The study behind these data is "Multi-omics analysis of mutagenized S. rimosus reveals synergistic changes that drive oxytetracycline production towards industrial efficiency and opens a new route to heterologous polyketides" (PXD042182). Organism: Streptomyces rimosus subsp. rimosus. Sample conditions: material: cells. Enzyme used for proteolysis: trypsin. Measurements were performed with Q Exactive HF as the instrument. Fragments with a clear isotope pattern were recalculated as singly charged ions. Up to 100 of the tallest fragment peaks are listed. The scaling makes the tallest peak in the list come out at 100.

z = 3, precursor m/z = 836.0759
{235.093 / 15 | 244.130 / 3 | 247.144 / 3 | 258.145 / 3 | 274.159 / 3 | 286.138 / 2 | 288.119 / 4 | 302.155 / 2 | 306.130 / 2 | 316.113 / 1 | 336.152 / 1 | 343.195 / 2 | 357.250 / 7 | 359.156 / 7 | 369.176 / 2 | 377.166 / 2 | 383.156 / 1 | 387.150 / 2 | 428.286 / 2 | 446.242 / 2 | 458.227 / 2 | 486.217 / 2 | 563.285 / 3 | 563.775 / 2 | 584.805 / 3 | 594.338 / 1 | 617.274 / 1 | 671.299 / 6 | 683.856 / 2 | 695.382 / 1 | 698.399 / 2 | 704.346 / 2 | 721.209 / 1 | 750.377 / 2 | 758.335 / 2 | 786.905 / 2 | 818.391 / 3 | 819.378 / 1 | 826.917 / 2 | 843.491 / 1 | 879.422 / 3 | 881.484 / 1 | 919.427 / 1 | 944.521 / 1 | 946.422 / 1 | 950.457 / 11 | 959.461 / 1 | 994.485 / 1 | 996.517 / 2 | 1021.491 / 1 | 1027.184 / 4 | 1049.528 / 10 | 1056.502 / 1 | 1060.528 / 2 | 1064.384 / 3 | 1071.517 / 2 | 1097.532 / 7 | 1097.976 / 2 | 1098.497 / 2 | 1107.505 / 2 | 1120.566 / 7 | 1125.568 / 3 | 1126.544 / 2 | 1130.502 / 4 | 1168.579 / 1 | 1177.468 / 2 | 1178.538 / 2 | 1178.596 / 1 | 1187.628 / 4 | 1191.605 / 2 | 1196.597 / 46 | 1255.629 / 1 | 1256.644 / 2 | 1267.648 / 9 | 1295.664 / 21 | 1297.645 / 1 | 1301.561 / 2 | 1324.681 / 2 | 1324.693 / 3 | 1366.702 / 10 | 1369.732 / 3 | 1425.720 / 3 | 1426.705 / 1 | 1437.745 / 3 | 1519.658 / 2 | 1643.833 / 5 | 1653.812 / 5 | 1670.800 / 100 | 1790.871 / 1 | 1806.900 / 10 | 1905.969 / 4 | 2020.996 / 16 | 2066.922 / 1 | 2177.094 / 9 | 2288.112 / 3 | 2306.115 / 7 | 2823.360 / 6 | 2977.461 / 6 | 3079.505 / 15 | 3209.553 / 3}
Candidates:
- AEEGVDVYAFTHNETSTGVAAPIK 99%
Mods: none; Formula: C110H168N28O39; Theoretical neutral mass: 2505.2023 Da; Error: +1.4 ppm; Species: Streptomyces rimosus; Neutral mass: 2505.206 Da
Fragment annotation:
2021.00: y_19
1806.90: y_17
2177.09: y_21
2306.12: y_22
357.25: y_3
359.16: a_4
1643.83: y_16
1905.97: y_18
1187.63: y_12
2288.11: y_22-H2O
1425.72: y_14
1060.53: y_20(2+)
1324.68: y_13
458.23: a_5
786.91: y_15(2+)
486.22: b_5
428.29: y_4
1301.56: b_12-H2O
387.15: b_4
843.49: y_9